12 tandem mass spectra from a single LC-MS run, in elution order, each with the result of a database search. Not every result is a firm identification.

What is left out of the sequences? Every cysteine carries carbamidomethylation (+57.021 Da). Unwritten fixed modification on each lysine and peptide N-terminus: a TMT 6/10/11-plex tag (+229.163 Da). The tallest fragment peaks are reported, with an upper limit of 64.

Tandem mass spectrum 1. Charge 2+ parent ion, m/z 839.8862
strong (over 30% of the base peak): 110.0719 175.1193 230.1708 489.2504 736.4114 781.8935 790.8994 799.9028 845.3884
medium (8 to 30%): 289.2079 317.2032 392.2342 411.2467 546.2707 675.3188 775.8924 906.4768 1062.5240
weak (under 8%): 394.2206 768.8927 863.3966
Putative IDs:
#1 SGDGEST(+79.97)PVEHVR (90%)
#2 SGDGES(+79.97)TPVEHVR (10%)
Too few site-determining ions to place the modification firmly.
Measured neutral mass: 1677.758 Da
Peak identities under the best match: 175.12 = y1, 411.25 = y3, 736.41 = y6, 317.20 = b1, 489.25 = b3, 546.27 = b4, 675.32 = b5, 394.22 = y3-17, 906.48 = y8-98, 845.39 = b7-98, 289.21 = a1, 790.90 = precursor-98^2, 110.07 = immonium H, 230.17 = tag ion

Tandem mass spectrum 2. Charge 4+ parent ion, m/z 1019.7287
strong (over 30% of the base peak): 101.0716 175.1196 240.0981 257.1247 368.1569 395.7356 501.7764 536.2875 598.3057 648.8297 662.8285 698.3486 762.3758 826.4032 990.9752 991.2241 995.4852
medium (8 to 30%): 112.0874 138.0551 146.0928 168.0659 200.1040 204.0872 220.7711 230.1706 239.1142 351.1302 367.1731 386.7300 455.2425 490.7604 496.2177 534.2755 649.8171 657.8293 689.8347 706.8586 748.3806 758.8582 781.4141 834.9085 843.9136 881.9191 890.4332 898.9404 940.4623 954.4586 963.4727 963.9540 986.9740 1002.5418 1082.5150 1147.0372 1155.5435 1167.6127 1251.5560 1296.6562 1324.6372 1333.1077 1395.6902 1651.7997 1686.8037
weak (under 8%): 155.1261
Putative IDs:
#1 EREHQASQEAQQQQQQQGLSDQDS(+79.97)PDEKER (99%)
Measured neutral mass: 4074.886 Da
Peak identities: 175.12 = y1, 395.74 = y4^2, 1002.54 = y6, 501.78 = y6^2, 781.41 = b4, 455.24 = b5^2, 490.76 = b6^2, 534.28 = b7^2, 598.31 = b8^2, 1324.64 = b9, 662.83 = b9^2, 1395.69 = b10, 698.35 = b10^2, 762.38 = b11^2, 1651.80 = b12, 826.40 = b12^2, 890.43 = b13^2, 954.46 = b14^2, 1082.52 = b16^2, 386.73 = y4-18^2, 536.29 = y7-98^2, 657.83 = y9-98^2, 758.86 = y11-98^2, 1686.80 = y13-98, 843.91 = y13-98^2, 689.83 = b10-17^2, 881.92 = b13-17^2, 1296.66 = a9, 200.10 = internal-QA, 257.12 = internal-QQ, 101.07 = immonium Q, 112.09 = immonium R-17, 230.17 = tag ion

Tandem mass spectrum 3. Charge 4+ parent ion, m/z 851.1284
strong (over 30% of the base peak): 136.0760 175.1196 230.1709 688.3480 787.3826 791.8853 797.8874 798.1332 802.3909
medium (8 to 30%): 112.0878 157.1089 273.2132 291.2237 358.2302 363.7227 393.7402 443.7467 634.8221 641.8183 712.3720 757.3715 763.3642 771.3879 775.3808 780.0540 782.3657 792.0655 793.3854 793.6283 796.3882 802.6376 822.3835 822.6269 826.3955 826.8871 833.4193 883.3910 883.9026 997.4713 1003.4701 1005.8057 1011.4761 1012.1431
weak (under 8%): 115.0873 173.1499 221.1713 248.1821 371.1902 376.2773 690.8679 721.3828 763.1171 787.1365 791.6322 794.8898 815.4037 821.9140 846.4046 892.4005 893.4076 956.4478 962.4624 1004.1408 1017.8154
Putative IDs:
#1 QGSADSYTSRPS(+79.97)DSDVS(+79.97)LEEDREAVRR (35%)
#2 QGSADSYTSRPS(+79.97)DS(+79.97)DVSLEEDREAVRR (20%)
#3 QGSADSYT(+79.97)SRPSDSDVS(+79.97)LEEDREAVRR (10%)
#4 QGSADSYTS(+79.97)RPSDSDVS(+79.97)LEEDREAVRR (10%)
Too few site-determining ions to place the modification firmly.
Measured neutral mass: 3400.484 Da
Peak identities under the best match: 175.12 = y1, 393.74 = y6^2, 358.23 = b1, 688.35 = b5, 775.38 = b6, 641.82 = b10^2, 157.11 = y1-18, 821.91 = y14-98^2, 757.37 = b6-18, 782.37 = b13-98^2, 883.39 = b15-98^2, 112.09 = immonium R-17, 136.08 = immonium Y, 230.17 = tag ion

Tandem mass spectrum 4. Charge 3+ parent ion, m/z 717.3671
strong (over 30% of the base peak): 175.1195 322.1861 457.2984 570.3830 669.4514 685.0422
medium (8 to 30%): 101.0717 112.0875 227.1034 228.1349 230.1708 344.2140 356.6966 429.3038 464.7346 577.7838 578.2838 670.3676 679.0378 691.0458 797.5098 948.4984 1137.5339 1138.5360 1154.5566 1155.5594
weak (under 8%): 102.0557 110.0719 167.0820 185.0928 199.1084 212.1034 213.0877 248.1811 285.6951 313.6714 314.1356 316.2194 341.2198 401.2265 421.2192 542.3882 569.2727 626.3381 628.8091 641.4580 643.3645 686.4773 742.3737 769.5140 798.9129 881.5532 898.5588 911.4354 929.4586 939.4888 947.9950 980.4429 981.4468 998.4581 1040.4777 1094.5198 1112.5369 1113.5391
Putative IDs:
#1 NILVQTPESES(+79.97)PQSRR (98%)
Measured neutral mass: 2149.079 Da
Peak identities: 175.12 = y1, 643.36 = y5, 322.19 = y5^2, 344.21 = b1, 457.30 = b2, 570.38 = b3, 669.45 = b4, 797.51 = b5, 898.56 = b6, 401.23 = y3-17, 626.34 = y5-17, 313.67 = y5-17^2, 356.70 = y6-98^2, 421.22 = y7-98^2, 464.73 = y8-98^2, 1154.56 = y10-98, 577.78 = y10-98^2, 316.22 = a1, 429.30 = a2, 542.39 = a3, 641.46 = a4, 769.51 = a5, 199.11 = internal-TP, 227.10 = internal-PE, 228.13 = internal-VQ, 314.14 = internal-PES, 341.22 = internal-LVQ, 101.07 = immonium Q, 102.06 = immonium E, 112.09 = immonium R-17, 230.17 = tag ion, 578.28 = y10-98^2 13C, 1155.56 = y10-98 13C

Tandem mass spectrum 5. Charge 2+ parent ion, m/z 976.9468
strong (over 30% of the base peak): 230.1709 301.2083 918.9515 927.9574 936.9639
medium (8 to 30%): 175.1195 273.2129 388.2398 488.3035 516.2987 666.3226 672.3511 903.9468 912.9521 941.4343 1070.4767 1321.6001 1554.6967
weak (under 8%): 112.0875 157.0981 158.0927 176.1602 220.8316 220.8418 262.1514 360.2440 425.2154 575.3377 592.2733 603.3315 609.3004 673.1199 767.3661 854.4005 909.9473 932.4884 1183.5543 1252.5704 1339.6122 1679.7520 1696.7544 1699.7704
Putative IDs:
#1 ASQSS(+79.97)LESSTGPSYSR (98%)
Measured neutral mass: 1951.879 Da
Peak identities: 175.12 = y1, 262.15 = y2, 425.22 = y3, 609.30 = y5, 666.32 = y6, 767.37 = y7, 854.40 = y8, 941.43 = y9, 1070.48 = y10, 1183.55 = y11, 301.21 = b1, 388.24 = b2, 516.30 = b3, 603.33 = b4, 158.09 = y1-17, 1339.61 = y13-98, 1554.70 = y15-98, 672.35 = b5-98, 273.21 = a1, 360.24 = a2, 488.30 = a3, 575.34 = a4, 927.96 = precursor-98^2, 112.09 = immonium R-17, 230.17 = tag ion

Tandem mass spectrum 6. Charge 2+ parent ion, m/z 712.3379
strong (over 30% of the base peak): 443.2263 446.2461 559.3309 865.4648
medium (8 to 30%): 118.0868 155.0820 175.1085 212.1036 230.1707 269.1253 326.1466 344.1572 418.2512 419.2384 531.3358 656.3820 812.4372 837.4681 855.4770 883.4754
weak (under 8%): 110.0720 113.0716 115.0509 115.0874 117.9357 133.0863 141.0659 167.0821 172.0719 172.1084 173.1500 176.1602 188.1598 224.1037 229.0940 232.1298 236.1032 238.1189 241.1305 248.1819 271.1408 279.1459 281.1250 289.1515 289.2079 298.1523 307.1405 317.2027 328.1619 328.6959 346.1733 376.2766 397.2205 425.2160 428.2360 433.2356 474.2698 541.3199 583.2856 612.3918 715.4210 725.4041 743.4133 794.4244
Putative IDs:
#1 SELPSS(+79.97)APGGGGV (95%)
Measured neutral mass: 1422.661 Da
Peak identities: 118.09 = y1, 175.11 = y2, 232.13 = y3, 289.15 = y4, 346.17 = y5, 443.23 = y6, 317.20 = b1, 446.25 = b2, 559.33 = b3, 656.38 = b4, 743.41 = b5, 271.14 = y4-18, 583.29 = y8-98, 428.24 = b2-18, 541.32 = b3-18, 725.40 = b5-18, 812.44 = b6-98, 883.48 = b7-98, 289.21 = a1, 418.25 = a2, 531.34 = a3, 715.42 = a5, 115.05 = internal-GG, 155.08 = internal-PG, 172.07 = internal-GGG, 212.10 = internal-PGG, 229.09 = internal-GGGG, 269.13 = internal-PGGG, 326.15 = internal-PGGGG, 230.17 = tag ion

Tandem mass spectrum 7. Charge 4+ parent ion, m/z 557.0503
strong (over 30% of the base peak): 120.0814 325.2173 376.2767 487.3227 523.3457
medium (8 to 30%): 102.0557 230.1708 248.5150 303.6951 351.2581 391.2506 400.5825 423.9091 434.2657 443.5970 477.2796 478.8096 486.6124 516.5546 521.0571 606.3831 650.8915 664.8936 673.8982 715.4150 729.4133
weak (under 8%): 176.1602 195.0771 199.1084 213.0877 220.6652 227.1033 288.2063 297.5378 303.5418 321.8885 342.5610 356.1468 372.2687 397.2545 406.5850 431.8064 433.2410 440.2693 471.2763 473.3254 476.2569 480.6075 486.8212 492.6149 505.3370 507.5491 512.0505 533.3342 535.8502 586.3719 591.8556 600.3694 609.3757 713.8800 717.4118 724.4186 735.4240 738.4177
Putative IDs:
#1 KRFT(+79.97)PEEEM(+15.99)FK (99%)
Measured neutral mass: 2224.172 Da
Peak identities: 376.28 = y1, 523.35 = y2, 372.27 = b2^2, 248.52 = b2^3, 297.54 = b3^3, 433.24 = b6^3, 713.88 = b7^2, 476.26 = b7^3, 505.34 = y2-18, 606.38 = y3-64, 735.42 = y4-64, 487.32 = b4-98^2, 535.85 = b5-98^2, 600.37 = b6-98^2, 664.89 = b7-98^2, 729.41 = b8-98^2, 199.11 = internal-PE-28, 227.10 = internal-PE, 356.15 = internal-PEE, 102.06 = immonium E, 120.08 = immonium F, 230.17 = tag ion

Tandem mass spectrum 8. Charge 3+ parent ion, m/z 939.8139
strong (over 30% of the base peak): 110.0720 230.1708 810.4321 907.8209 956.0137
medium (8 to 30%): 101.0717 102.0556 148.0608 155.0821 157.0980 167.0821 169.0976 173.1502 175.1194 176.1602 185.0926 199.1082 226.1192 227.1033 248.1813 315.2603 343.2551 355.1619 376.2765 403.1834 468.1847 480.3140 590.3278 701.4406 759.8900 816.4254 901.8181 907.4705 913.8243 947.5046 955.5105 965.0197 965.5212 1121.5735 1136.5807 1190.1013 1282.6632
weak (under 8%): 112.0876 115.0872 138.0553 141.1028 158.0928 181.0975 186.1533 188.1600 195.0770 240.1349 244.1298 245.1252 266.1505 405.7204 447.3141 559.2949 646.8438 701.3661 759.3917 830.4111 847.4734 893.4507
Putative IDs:
#1 LHSQDPLLS(+79.97)PERTAFPEQSLSR (85%)
Measured neutral mass: 2816.420 Da
Peak identities: 175.12 = y1, 590.33 = y5, 816.43 = y7, 759.39 = y13^2, 343.26 = b1, 480.31 = b2, 810.43 = b5, 405.72 = b5^2, 158.09 = y1-17, 245.13 = y2-17, 701.37 = y6-18, 955.51 = y17-98^2, 315.26 = a1, 355.16 = internal-PEQ, 468.18 = internal-HSQD, 101.07 = immonium Q, 102.06 = immonium E, 110.07 = immonium H, 112.09 = immonium R-17, 230.17 = tag ion

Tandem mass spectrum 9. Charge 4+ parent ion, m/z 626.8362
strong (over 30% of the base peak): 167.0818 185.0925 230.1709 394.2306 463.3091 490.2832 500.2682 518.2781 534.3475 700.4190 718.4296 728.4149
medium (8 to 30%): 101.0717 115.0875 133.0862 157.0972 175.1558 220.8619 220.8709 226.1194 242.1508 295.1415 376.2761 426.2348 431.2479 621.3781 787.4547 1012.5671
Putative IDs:
#1 SNSPLPSIQLQPQS(+79.97)PSASK (99%)
Measured neutral mass: 2503.316 Da
Peak identities: 376.28 = y1, 463.31 = y2, 534.35 = y3, 621.38 = y4, 718.43 = y5, 431.25 = b2, 518.28 = b3, 728.41 = b5, 700.42 = y5-18, 787.45 = y6-98, 394.23 = y6-98^2, 1012.57 = y8-98, 500.27 = b3-18, 490.28 = a3, 157.10 = internal-SP-28, 167.08 = internal-SP-18, 185.09 = internal-SP, 226.12 = internal-QP, 242.15 = internal-IQ, 426.23 = internal-PSIQ, 101.07 = immonium Q, 230.17 = tag ion

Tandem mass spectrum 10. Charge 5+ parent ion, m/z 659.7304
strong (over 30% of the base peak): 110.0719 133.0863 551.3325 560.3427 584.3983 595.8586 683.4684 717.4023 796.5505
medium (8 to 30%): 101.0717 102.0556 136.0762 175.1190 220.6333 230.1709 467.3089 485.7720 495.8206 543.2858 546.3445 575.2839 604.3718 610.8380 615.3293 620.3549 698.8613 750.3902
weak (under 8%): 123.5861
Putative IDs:
#1 LGIAVIHGEAQDAESDLVDGRHS(+79.97)PPM(+15.99)VR (85%)
Measured neutral mass: 3293.616 Da
Peak identities: 175.12 = y1, 615.33 = y5, 584.40 = b4, 683.47 = b5, 796.55 = b6, 467.31 = b7^2, 495.82 = b8^2, 560.34 = b9^2, 595.86 = b10^2, 717.40 = b12^2, 575.28 = y10-98^2, 551.33 = b9-18^2, 101.07 = immonium Q, 102.06 = immonium E, 110.07 = immonium H, 230.17 = tag ion

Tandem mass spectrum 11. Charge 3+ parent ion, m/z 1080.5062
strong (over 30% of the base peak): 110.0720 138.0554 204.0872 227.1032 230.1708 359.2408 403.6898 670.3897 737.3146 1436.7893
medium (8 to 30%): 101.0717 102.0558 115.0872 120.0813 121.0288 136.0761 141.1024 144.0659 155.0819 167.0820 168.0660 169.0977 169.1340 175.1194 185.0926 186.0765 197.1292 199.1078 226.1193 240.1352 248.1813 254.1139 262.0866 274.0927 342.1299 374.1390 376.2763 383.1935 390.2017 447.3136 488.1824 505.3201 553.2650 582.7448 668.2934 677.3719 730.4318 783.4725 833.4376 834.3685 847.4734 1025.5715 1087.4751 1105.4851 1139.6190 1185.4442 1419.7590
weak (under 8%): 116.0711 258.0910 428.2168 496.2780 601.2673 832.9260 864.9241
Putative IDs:
#1 CYDS(+79.97)PPSSPEM(+15.99)NIPSLNNQLPVDAIR (95%)
Measured neutral mass: 3238.497 Da
Peak identities: 175.12 = y1, 359.24 = y3, 670.39 = y6, 783.47 = y7, 1025.57 = y9, 1139.62 = y10, 1436.79 = y13, 390.20 = b1, 553.27 = b2, 668.29 = b3, 1419.76 = y13-17, 737.31 = b4-98, 834.37 = b5-98, 1105.49 = b8-98, 1185.44 = b8-18, 374.14 = internal-PEM(+15.99), 383.19 = internal-PVDA, 488.18 = internal-PEM(+15.99)N, 496.28 = internal-PVDAI, 601.27 = internal-PEM(+15.99)NI, 101.07 = immonium Q, 102.06 = immonium E, 136.08 = immonium Y, 230.17 = tag ion

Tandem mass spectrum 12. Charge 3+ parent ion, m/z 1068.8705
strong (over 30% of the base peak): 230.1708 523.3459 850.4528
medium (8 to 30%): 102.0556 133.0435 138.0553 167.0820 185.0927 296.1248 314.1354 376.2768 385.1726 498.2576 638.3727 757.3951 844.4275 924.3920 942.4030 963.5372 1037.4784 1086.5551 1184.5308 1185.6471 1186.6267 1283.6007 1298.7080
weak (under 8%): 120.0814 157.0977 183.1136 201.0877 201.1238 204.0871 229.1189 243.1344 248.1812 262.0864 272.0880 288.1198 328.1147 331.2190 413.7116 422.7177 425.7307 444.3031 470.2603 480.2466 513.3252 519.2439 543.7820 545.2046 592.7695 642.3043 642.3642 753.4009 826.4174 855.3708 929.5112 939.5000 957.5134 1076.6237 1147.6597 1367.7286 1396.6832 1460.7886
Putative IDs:
#1 TIS(+79.97)EDSIEVLSTCPSEALIPDDFK (99%)
Measured neutral mass: 3203.590 Da
Peak identities: 376.28 = y1, 523.35 = y2, 638.37 = y3, 753.40 = y4, 850.45 = y5, 425.73 = y5^2, 963.54 = y6, 1076.62 = y7, 1147.66 = y8, 1460.79 = y11, 331.22 = b1, 444.30 = b2, 855.37 = b5, 942.40 = b6, 1184.53 = b8, 1283.60 = b9, 1396.68 = b10, 513.33 = b3-98, 642.36 = b4-98, 757.40 = b5-98, 844.43 = b6-98, 924.39 = b6-18, 957.51 = b7-98, 1037.48 = b7-18, 1086.56 = b8-98, 1298.71 = b10-98, 157.10 = internal-PS-28, 167.08 = internal-PS-18, 183.11 = internal-SI-18, 185.09 = internal-PS, 201.09 = internal-EA, 201.12 = internal-SI, 229.12 = internal-EV, 243.13 = internal-IE, 262.09 = internal-TC, 288.12 = internal-SEA, 296.12 = internal-PSE-18, 314.14 = internal-PSE, 328.11 = internal-PDD, 385.17 = internal-PSEA, 498.26 = internal-PSEAL, 102.06 = immonium E, 120.08 = immonium F, 133.04 = immonium C(cam), 230.17 = tag ion

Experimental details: The analysed material came from Mus musculus. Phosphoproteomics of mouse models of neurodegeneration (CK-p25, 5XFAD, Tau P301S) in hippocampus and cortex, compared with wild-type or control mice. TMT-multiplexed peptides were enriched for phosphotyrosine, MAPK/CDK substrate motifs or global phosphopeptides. Experimental condition: method: TMT labelled, phosphopeptide enrichment, LC-MS/MS. Proteolytic enzyme: trypsin. Fragmentation mode: HCD.